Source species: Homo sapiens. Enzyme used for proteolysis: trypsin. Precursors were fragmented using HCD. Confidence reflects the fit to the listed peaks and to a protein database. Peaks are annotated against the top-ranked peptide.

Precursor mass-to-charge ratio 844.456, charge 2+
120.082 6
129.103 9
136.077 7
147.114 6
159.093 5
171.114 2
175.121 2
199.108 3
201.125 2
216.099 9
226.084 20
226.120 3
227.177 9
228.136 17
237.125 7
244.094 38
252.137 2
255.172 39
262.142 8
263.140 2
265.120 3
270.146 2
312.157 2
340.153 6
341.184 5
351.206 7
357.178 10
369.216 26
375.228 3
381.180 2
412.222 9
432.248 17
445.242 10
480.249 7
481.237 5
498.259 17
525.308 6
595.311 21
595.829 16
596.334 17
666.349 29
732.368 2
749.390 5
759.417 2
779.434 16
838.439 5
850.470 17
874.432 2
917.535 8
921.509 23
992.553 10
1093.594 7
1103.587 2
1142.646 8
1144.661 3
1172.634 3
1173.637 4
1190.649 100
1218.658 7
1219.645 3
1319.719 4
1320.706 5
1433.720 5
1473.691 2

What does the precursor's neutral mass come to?
The expression (m/z − 1.00728) × 2 evaluates to 1686.897 Da.

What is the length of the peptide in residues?
It contains 16 residues.

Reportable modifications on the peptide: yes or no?
Yes, the peptide is modified: acetylation on the N-terminus.

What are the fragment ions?
m/z 147.114: y1 +K
m/z 262.142: y2 +D
m/z 375.228: y3 +L
m/z 432.248: y4 +G
m/z 666.349: y6 +AY
m/z 779.434: y7 +L
m/z 850.470: y8 +A
m/z 921.509: y9 +A
m/z 992.553: y10 +A
m/z 1190.649: y12 +PT
m/z 595.829: y12²⁺
m/z 255.172: b2 +(ac)-VI
m/z 369.216: b3 +N
m/z 498.259: b4 +E
m/z 595.311: b5 +P
m/z 838.439: b8 +TAA
m/z 1093.594: b11 +ALA
m/z 129.103: y1-H2O
m/z 1172.634: y12-H2O
m/z 351.206: b3-H2O
m/z 480.249: b4-H2O
m/z 481.237: b4-NH3
m/z 749.390: b7-H2O
m/z 227.177: a2
m/z 171.114: int. GL
m/z 199.108: int. PT
m/z 216.099: int. NE-CO
m/z 226.084: int. NE-H2O
m/z 228.136: int. IN
m/z 244.094: int. NE
m/z 252.137: int. PTA-H2O
m/z 270.146: int. PTA
m/z 341.184: int. PTAA
m/z 357.178: int. INE
m/z 412.222: int. PTAAA
m/z 525.308: int. PTAAAL
m/z 136.077: immonium Y
m/z 596.334: y12²⁺ isotope

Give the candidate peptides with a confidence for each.
(ac)-VINEPTAAALAYGLDK, probability 99%

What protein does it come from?
Stress-70 protein, mitochondrial (HSPA9, P38646), residues 219 to 234.

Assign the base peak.
The ion at m/z 1190.649 is y12, corresponding to the last 12 residues (PTAAALAYGLDK), charge 1+.

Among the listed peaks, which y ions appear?
y1, y2, y3, y4, y6, y7, y8, y9, y10 and y12.

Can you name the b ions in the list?
b2, b3, b4, b5, b8 and b11.